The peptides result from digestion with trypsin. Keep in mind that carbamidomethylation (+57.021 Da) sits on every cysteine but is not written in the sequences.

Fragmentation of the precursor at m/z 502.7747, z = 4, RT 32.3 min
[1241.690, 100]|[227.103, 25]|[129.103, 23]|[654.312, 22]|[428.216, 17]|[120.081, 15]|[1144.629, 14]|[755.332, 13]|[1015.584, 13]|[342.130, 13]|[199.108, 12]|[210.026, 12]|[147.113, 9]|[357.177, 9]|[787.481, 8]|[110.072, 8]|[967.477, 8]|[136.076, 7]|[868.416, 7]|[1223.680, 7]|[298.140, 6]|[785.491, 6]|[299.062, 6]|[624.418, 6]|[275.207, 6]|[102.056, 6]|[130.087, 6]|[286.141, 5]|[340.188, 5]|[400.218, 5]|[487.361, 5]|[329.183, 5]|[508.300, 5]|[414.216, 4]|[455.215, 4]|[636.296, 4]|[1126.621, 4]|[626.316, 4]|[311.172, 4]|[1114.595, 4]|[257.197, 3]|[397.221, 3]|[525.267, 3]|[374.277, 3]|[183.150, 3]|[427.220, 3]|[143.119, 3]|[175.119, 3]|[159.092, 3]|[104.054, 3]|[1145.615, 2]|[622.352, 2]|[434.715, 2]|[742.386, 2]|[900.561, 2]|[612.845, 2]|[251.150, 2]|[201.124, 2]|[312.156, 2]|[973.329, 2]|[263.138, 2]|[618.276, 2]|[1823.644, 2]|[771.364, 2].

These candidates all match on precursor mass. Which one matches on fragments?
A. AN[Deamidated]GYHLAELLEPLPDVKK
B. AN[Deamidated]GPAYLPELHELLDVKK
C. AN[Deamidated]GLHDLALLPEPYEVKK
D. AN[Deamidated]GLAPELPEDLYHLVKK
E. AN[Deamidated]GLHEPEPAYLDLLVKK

D
Looking at matched b and y ions, we get 3 for A, 4 for B, 4 for C, 15 for D and 5 for E.

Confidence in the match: 0.95
Ion assignments: 102.056 = imm. E, 110.072 = imm. H, 129.103 = y1-18, 130.087 = y1-17, 136.076 = imm. Y, 147.113 = y1, 199.108 = internal-PE-28, 227.103 = internal-PE, 251.150 = internal-HL, 257.197 = y2-18, 275.207 = y2, 286.141 = internal-N[Deamidated]GL, 298.140 = internal-APE, 329.183 = a4, 340.188 = internal-PEL, 342.130 = internal-PED, 357.177 = b4, 374.277 = y3, 400.218 = a5, 414.216 = internal-LYH, 428.216 = b5, 455.215 = internal-LPED, 487.361 = y4, 508.300 = y8^2, 525.267 = b6, 612.845 = y10-17^2, 618.276 = internal-PEDLY, 624.418 = y5, 626.316 = a7, 636.296 = b7-18, 654.312 = b7, 755.332 = internal-PEDLYH, 787.481 = y6, 900.561 = y7, 1015.584 = y8, 1126.621 = y9-18, 1144.629 = y9, 1223.680 = y10-18, 1241.690 = y10